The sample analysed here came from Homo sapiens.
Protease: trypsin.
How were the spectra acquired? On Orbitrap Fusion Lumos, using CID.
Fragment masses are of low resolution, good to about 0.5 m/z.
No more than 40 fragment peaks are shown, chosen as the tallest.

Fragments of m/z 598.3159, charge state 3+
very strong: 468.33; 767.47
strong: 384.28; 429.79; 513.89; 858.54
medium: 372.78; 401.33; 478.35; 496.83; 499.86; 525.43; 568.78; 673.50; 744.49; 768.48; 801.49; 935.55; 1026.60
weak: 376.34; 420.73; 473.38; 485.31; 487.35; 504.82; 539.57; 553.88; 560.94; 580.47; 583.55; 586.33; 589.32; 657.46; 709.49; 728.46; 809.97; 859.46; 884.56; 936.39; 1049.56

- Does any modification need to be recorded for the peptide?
  Yes (a TMT 6/10/11-plex tag on the N-terminus).

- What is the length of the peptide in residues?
  15 residues.

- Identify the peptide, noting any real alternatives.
  [TMT6plex]-SGLWAGGPAPGQFYR, near certain, 99%

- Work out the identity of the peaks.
  m/z 372.78: b5²⁺
m/z 384.28: y6²⁺
m/z 401.33: b6²⁺
m/z 429.79: b7²⁺
m/z 468.33: y8²⁺
m/z 478.35: b8²⁺
m/z 485.31: y3
m/z 487.35: b3
m/z 496.83: y9²⁺
m/z 504.82: b9-H2O²⁺
m/z 513.89: b9²⁺
m/z 525.43: y10²⁺
m/z 560.94: y11²⁺
m/z 673.50: b4
m/z 728.46: b13²⁺
m/z 744.49: b5
m/z 767.47: y6
m/z 768.48: y6 iso1
m/z 801.49: b6
m/z 809.97: b14²⁺
m/z 858.54: b7
m/z 859.46: b7 iso1
m/z 935.55: y8
m/z 936.39: y8 iso1
m/z 1026.60: b9
m/z 1049.56: y10